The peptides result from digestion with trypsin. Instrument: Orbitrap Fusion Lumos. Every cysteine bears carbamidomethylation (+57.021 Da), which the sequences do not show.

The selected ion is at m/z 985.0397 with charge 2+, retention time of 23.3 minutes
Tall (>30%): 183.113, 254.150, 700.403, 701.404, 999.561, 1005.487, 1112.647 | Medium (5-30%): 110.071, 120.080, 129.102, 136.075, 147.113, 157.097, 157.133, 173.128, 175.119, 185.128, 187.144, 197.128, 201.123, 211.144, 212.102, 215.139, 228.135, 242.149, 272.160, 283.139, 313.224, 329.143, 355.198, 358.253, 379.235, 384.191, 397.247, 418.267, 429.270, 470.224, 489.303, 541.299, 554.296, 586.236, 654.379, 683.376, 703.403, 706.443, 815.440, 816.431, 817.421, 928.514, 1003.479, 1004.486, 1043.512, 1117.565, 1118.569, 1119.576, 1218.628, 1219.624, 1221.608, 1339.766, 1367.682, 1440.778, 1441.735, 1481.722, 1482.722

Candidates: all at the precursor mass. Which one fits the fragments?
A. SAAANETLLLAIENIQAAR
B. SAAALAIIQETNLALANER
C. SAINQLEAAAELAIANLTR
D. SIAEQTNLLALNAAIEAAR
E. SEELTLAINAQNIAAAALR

Answer: D (SIAEQTNLLALNAAIEAAR). Count of matched b and y ions: 1 for A, 1 for B, 2 for C, 9 for D and 1 for E.

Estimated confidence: firm, 98%
Assigned peaks: a2 (173.128) | y1 (175.119) | b2-H2O (183.113) | b2 (201.123) | b3-H2O (254.150) | b3 (272.160) | int(AEQ) (329.143) | y5-H2O (541.299) | y7-H2O (683.376) | y7 (701.404) | y8 (815.440) | y9 (928.514) | y10 (999.561) | y11 (1112.647) | y13 (1339.766)